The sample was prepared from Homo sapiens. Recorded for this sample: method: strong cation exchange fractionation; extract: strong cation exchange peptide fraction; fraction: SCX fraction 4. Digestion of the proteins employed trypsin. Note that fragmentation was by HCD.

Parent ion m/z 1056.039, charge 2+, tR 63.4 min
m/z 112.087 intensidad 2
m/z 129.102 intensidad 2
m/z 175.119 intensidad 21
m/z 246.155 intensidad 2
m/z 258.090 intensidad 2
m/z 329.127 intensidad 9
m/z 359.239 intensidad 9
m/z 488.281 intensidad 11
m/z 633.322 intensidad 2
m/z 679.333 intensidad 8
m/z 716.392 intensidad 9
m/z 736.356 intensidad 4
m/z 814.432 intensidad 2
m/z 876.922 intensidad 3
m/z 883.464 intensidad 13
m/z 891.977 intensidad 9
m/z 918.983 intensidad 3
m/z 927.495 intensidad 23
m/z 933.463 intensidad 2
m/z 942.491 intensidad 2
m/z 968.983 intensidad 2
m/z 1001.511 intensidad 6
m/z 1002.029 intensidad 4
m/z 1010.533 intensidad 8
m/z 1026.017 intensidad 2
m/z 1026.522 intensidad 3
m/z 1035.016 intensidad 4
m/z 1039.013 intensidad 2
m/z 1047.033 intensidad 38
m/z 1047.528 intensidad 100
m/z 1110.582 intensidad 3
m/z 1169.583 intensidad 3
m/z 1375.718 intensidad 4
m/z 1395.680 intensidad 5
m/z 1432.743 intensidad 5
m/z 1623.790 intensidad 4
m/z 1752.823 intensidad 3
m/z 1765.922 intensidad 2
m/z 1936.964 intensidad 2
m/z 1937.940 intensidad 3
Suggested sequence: C(cam)PAPPRGPPAPAPEVEELAR - firm
Molecular formula: C92H147N27O28S
Theoretical neutral mass: 2110.0630 Da
Matched intensity: 89%
Protein: Nestin (NES, P48681)
Position in protein: 161-180
Organism: Homo sapiens
Measured neutral mass: 2110.063 Da
Order not shown by the fragments: C1-P2, P4-R6, P8-A10, P11-A12, P13-E14, V15-E16
Ions assigned: 112.087 -> imm R-NH3, 175.119 -> y1, 246.155 -> y2, 258.090 -> b2, 329.127 -> b3, 359.239 -> y3, 488.281 -> y4, 679.333 -> b6, 716.392 -> y6, 736.356 -> b7, 876.922 -> b17^2+, 883.464 -> y17-NH3^2+, 891.977 -> y17^2+, 918.983 -> y18-NH3^2+, 927.495 -> y18^2+, 933.463 -> b18^2+, 942.491 -> y8, 968.983 -> b19^2+, 1047.033 -> p-H2O^2+, 1047.528 -> p-NH3^2+, 1110.582 -> y10, 1169.583 -> b12, 1375.718 -> y13, 1395.680 -> b14, 1432.743 -> y14, 1623.790 -> b16, 1752.823 -> b17, 1765.922 -> y17-NH3, 1936.964 -> b19